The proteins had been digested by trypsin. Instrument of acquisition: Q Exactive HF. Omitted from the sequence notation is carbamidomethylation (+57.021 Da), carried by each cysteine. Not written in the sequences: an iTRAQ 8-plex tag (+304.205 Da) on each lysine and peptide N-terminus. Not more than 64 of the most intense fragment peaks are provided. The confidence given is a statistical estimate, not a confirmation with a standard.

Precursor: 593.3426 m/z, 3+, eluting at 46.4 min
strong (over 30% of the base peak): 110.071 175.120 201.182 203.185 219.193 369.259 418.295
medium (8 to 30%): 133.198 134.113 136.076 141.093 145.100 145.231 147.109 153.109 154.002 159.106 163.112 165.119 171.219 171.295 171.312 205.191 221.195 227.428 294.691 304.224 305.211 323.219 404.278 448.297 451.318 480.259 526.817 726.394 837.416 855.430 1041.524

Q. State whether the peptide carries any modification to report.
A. Negative.

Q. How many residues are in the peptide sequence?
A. 9 residues long.

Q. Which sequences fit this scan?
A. KWEFVSAFR
Probability correct: 98%

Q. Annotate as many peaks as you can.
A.
  175.120 y1
  369.259 b1²⁺
  1041.524 y8
  726.394 y6
  855.430 y7
  526.817 b3²⁺
  305.211 tag ion
  480.259 y4
  837.416 y7-H2O

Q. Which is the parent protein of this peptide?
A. aldehyde oxidase (A0A8C2NGD7), residues 486 to 494; number of other genes with the same peptide: 6.